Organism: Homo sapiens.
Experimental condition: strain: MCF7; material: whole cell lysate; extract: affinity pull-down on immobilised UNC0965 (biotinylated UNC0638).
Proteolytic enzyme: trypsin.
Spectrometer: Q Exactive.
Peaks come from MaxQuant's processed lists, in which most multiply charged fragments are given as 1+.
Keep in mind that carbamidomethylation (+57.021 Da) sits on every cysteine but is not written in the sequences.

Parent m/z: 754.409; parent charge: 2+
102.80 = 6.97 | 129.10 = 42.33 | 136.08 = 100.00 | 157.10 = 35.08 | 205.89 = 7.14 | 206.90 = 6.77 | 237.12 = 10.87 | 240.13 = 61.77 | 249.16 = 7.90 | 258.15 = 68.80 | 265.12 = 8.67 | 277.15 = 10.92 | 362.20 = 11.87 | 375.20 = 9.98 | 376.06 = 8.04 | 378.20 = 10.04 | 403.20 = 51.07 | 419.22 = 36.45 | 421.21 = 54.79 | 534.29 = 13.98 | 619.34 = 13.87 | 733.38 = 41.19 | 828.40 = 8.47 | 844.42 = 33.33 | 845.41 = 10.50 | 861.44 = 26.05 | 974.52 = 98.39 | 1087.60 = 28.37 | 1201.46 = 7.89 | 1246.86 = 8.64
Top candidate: [Carbamyl]-LTYLLQNSLGGSAK
Assignment confidence: 0.90
Chemical formula: C66H110N18O22 | Theoretical neutral mass: 1506.8042 Da | Bond coverage: 9 of 13 | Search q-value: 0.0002 | Protein: Kinesin-like protein KIFC1 (KIFC1, Q9BW19) | Position in protein: 620-633 | Taxon: Homo sapiens | Precursor neutral mass: 1506.803 Da | Order not shown by the fragments: S8-L9, G11-K14
Labelled peaks: a1 (129.10); Imm-Y (136.08); b1 (157.10); internal-TY-28 (237.12); b2-18 (240.13); internal-YL-28 (249.16); b2 (258.15); internal-TY (265.12); internal-YL (277.15); y4 (362.20); internal-TYL (378.20); b3-18 (403.20); y5 (419.22); b3 (421.21); b4 (534.29); y7 (619.34); y8 (733.38); y9-17 (844.42); y9 (861.44); y10 (974.52); y11 (1087.60)